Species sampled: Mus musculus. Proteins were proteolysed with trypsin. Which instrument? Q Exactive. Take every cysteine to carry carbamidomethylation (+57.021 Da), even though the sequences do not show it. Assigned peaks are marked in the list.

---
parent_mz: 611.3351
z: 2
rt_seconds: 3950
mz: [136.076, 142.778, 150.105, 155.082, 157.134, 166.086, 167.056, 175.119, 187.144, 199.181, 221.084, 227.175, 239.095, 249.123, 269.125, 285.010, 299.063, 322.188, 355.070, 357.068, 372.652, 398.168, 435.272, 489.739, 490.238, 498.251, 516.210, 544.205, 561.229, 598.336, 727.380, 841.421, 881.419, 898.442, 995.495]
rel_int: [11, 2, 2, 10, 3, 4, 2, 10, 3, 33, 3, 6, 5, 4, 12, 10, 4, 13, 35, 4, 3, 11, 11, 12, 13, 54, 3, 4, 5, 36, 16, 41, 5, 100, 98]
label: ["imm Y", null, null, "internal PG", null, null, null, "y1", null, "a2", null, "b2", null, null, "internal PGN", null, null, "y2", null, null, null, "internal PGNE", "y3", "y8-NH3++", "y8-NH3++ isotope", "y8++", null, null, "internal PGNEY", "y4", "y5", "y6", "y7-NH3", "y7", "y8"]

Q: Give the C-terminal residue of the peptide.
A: Arginine (R)

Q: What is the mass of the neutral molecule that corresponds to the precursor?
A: Computed: 1220.656 Da. Method: (m/z − 1.00728) × 2.

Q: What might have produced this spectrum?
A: LLPGNEYIFR
Confidence in the match: almost certain, 99%

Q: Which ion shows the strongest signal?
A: The peak at m/z 898.442 is y7: the last 7 residues (GNEYIFR), charge 1+.

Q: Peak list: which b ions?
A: b2.